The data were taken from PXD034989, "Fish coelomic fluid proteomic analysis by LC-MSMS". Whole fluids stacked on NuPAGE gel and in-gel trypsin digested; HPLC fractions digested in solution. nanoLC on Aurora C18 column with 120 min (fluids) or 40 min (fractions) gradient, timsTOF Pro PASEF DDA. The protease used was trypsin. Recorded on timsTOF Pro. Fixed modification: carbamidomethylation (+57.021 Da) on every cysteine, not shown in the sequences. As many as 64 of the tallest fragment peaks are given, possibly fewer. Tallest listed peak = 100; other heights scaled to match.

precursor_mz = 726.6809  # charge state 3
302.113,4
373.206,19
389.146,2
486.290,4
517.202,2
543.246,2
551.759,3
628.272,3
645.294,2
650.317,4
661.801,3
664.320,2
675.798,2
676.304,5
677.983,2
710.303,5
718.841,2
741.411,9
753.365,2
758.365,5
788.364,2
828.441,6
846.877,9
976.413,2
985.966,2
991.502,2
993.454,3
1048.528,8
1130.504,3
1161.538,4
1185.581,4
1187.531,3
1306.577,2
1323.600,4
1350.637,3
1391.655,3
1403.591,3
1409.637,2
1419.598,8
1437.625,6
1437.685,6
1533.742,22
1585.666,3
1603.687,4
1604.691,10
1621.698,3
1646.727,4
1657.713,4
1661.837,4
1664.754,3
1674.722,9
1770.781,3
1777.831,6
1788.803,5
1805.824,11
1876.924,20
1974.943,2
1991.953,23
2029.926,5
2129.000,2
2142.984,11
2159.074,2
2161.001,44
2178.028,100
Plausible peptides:
1. WDSQKPHNHGYSPSALPEK: 0.99
Elemental formula: C97H140N28O30 | Theoretical neutral mass: 2177.0290 Da | Mass error: -3.7 ppm | Explained intensity: 72% | Bond coverage: 15 of 18 | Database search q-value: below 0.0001 | From protein: Plasminogen (plg, A0A8C9ZS97) | Position in protein: 209-227 | Observed mass: 2177.021 Da
Assigned peaks:
302.113,4 [b2]
373.206,19 [y3]
389.146,2 [b3]
486.290,4 [y4]
517.202,2 [b4]
543.246,2 [?]
551.759,3 [?]
628.272,3 [b5-NH3]
645.294,2 [b5]
650.317,4 [y12²⁺]
661.801,3 [?]
664.320,2 [?]
675.798,2 [b11²⁺]
676.304,5 [?]
677.983,2 [?]
710.303,5 [b12-H2O²⁺]
718.841,2 [y13²⁺]
741.411,9 [y7]
753.365,2 [?]
758.365,5 [y14-H2O²⁺]
788.364,2 [?]
828.441,6 [y8]
846.877,9 [b15²⁺]
976.413,2 [b8-NH3]
985.966,2 [?]
991.502,2 [y9]
993.454,3 [b8]
1048.528,8 [y10]
1130.504,3 [b9]
1161.538,4 [?]
1185.581,4 [y11]
1187.531,3 [b10]
1306.577,2 [?]
1323.600,4 [?]
1350.637,3 [?]
1391.655,3 [?]
1403.591,3 [?]
1409.637,2 [a12]
1419.598,8 [b12-H2O]
1437.625,6 [b12]
1437.685,6 [?]
1533.742,22 [y14]
1585.666,3 [?]
1603.687,4 [b14-H2O]
1604.691,10 [b14-NH3]
1621.698,3 [b14]
1646.727,4 [?]
1657.713,4 [?]
1661.837,4 [y15]
1664.754,3 [?]
1674.722,9 [b15-H2O]
1770.781,3 [?]
1777.831,6 [a16]
1788.803,5 [b16-NH3]
1805.824,11 [b16]
1876.924,20 [y17]
1974.943,2 [y18-NH3]
1991.953,23 [y18]
2029.926,5 [?]
2129.000,2 [?]
2142.984,11 [?]
2159.074,2 [?]
2161.001,44 [?]
2178.028,100 [parent]